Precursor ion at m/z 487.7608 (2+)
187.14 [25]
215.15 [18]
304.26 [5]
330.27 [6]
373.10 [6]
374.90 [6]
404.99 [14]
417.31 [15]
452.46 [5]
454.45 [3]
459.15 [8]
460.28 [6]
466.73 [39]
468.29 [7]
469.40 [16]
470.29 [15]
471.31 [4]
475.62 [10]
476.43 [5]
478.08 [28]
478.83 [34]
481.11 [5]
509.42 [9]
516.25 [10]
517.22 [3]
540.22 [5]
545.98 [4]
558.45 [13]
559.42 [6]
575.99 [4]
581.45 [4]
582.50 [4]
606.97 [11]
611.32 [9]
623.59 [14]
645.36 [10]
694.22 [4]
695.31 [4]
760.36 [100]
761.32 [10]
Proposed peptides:
1. TLDEVIER (confidence 99%)
Modifications: none
Theoretical neutral mass: 973.5080 Da
Backbone bonds with an ion: 5 of 7
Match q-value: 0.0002
Precursor neutral mass: 973.507 Da
Order taken from the database: T1-L2, E7-R8
Fragment annotation: {"y2": 304.26, "y3": 417.31, "y4": 516.25, "y5": 645.36, "y6": 760.36, "b2": 215.15, "b3": 330.27, "b4": 459.15, "b5": 558.45, "b5-H2O": 540.22, "a2": 187.14, "parent-H2O^2+": 478.83, "y4 M+1": 517.22, "b5 M+1": 559.42, "y6 M+1": 761.32}

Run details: The origin of the sample is Magallana gigas. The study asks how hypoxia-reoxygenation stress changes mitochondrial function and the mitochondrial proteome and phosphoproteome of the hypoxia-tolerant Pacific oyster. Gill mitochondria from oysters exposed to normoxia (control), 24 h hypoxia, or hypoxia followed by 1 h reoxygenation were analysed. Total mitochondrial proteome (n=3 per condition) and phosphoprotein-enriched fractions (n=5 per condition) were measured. Recorded for this sample: material: gill mitochondria; extract: phosphoprotein-enriched mitochondrial proteins. Protease used: trypsin. MS2 resolution: low (0.5 m/z tolerance).